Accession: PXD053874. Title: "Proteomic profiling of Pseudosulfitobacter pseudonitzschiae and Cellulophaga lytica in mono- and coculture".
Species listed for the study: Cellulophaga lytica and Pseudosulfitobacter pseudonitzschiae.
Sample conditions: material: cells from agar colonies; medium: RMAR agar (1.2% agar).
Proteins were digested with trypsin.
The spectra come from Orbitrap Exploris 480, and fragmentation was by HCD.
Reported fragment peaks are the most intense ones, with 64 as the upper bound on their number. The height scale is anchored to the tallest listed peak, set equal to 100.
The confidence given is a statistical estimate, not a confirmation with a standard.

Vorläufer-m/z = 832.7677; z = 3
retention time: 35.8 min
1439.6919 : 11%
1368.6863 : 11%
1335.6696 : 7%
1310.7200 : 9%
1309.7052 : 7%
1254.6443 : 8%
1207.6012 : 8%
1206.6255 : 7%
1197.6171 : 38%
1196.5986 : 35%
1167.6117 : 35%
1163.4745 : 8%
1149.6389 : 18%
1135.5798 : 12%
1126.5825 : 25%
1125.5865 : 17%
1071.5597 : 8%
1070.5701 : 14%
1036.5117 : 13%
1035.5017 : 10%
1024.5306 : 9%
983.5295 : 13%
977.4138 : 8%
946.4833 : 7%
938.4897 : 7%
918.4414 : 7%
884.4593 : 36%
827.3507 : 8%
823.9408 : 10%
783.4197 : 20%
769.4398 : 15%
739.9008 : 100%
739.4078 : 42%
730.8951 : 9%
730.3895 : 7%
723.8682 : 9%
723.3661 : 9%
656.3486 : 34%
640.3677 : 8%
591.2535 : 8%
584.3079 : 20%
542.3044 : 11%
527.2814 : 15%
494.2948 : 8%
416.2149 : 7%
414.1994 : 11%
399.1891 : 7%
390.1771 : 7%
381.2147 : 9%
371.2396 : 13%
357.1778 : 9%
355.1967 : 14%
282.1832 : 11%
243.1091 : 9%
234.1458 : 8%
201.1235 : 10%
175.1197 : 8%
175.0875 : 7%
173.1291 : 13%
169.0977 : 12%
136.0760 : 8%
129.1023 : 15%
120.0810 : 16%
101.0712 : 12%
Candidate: LDQGLLVNQFNSPSVDINGNPVR - confident
Mods: none
Elemental formula: C108H174N32O36
Monoisotopic mass: 2495.2769 Da
Error: +1.8 ppm
Explained intensity: 36%
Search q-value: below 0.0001
Protein match: TonB-dependent receptor plug (Celly_1371, F0RHT4)
Protein positions: 308-330
Species: Cellulophaga lytica
Precursor neutral mass: 2495.281 Da
Peak assignments: y1 +R = 175.1197, y3 +PV = 371.2396, y5 +GN = 542.3044, y6 +N = 656.3486, y7 +I = 769.4398, y8 +D = 884.4593, y9 +V = 983.5295, y10 +S = 1070.5701, y11 +P = 1167.6117, y11^2 = 584.3079, y12 +S = 1254.6443, y13 +N = 1368.6863, b3 +LDQ = 357.1778, b4 +G = 414.1994, b5 +L = 527.2814, b6 +L = 640.3677, y21-18^2 = 1125.5865, a2 = 201.1235, int(NQF) = 390.1771, int(PSVD) = 399.1891, immonium Q = 101.0712, immonium F = 120.0810